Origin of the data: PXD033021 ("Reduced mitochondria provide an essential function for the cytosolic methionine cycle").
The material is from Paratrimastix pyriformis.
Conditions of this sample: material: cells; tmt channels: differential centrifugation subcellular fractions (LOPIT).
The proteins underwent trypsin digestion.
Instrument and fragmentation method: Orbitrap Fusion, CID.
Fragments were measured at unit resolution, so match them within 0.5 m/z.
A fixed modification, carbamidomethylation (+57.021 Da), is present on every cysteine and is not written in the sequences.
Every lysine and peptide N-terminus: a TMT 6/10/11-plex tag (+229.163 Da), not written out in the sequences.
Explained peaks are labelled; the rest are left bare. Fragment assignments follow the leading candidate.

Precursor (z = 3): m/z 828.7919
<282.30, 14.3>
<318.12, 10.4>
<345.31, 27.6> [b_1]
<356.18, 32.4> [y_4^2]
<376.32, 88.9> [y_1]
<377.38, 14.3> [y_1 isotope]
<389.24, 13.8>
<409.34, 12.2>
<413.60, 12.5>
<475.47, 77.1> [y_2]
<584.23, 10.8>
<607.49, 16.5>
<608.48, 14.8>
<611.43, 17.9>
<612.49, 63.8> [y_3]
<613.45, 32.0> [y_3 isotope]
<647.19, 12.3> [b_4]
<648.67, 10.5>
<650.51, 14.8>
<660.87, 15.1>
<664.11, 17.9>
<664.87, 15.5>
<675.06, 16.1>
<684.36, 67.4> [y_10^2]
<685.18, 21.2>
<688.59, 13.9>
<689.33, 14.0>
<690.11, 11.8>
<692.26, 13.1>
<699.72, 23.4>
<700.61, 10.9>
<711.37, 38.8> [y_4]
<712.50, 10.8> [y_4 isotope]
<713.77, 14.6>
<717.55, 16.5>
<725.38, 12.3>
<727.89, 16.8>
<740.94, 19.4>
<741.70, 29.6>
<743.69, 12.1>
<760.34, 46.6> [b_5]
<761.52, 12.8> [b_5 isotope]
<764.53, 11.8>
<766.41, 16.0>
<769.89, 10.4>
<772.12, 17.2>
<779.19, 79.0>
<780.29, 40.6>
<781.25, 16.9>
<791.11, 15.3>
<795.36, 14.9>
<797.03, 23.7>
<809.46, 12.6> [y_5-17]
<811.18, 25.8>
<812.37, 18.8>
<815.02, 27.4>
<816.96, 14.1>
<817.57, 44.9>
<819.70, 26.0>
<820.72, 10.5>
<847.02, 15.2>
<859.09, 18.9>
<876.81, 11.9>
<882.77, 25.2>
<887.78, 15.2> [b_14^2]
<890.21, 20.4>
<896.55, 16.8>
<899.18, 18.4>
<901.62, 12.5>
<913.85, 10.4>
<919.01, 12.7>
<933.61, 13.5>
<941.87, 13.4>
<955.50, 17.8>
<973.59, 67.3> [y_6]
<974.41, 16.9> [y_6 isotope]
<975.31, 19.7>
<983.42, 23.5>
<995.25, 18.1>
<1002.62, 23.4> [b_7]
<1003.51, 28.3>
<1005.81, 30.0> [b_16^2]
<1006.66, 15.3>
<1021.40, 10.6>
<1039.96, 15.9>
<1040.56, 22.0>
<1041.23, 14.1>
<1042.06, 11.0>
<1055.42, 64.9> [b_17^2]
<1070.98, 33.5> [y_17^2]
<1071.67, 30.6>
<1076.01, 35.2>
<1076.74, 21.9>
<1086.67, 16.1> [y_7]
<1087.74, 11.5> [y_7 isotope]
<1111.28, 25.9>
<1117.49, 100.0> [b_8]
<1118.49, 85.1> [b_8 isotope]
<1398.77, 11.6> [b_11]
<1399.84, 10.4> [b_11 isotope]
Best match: N(deam)NMGIEIDPLALFDVHVK, 70% or NN(deam)MGIEIDPLALFDVHVK, 30%
The fragments leave the site open.
From protein: Alpha-1,4 glucan phosphorylase (PAPYR_3115, A0ABQ8UUU0)
Measured neutral mass: 2483.354 Da